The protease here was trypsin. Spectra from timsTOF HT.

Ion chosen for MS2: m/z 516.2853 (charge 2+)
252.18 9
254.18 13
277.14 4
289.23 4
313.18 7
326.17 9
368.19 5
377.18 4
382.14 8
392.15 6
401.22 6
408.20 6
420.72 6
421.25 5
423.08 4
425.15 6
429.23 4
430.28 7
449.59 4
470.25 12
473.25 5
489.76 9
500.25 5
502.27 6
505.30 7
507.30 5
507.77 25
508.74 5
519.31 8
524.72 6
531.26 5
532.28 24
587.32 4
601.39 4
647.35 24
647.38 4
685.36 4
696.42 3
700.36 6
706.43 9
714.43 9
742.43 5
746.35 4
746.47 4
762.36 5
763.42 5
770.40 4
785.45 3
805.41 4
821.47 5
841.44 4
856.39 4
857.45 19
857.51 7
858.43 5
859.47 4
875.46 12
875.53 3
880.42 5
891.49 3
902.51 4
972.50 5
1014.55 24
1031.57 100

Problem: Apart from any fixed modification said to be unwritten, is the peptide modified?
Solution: Nope.

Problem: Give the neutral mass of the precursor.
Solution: In daltons, 1030.556, from (m/z − 1.00728) × 2.

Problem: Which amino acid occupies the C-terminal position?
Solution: Arginine [R].

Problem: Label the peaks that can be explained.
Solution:
647.35	y5
875.46	y7 +LD
532.28	b4
742.43	b6 +PL
857.45	b7 +D
429.23	b7 2+
858.43	y7-NH3
252.18	b2-H2O
368.19	b3-NH3
420.72	b7-NH3 2+
714.43	a6
507.77	p-NH3 2+
326.17	int(PLD)

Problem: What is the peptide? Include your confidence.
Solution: RLDFPLDR [0.95]